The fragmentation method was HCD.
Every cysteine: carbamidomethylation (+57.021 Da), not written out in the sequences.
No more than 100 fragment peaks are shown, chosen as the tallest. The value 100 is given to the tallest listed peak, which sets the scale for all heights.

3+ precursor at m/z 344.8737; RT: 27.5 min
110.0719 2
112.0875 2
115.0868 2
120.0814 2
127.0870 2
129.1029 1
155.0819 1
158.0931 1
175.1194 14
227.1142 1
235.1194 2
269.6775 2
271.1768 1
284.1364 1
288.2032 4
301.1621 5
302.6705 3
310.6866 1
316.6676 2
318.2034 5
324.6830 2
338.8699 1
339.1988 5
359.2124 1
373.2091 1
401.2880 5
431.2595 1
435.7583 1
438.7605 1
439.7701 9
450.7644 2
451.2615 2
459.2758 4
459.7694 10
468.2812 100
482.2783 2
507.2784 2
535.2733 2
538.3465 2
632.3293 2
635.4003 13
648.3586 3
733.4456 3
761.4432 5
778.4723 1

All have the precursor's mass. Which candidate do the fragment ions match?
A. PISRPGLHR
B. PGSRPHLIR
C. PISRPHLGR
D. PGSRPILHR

The answer is B, PGSRPHLIR.

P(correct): 99%
Ions assigned: 110.07 immonium H | 112.09 immonium R-NH3 | 127.09 a2 | 155.08 b2 | 158.09 y1-NH3 | 175.12 y1 | 235.12 internal-PH | 269.68 y4²⁺ | 271.18 y2-NH3 | 288.20 y2 | 301.16 internal-GSR | 316.67 b6²⁺ | 318.20 y5²⁺ | 338.87 precursor-H2O³⁺ | 339.20 precursor-NH3³⁺ | 373.21 b7²⁺ | 401.29 y3 | 431.26 y7-NH3²⁺ | 439.77 y7²⁺ | 459.28 y8-H2O²⁺ | 459.77 y8-NH3²⁺ | 468.28 y8²⁺ | 538.35 y4 | 632.33 b6 | 635.40 y5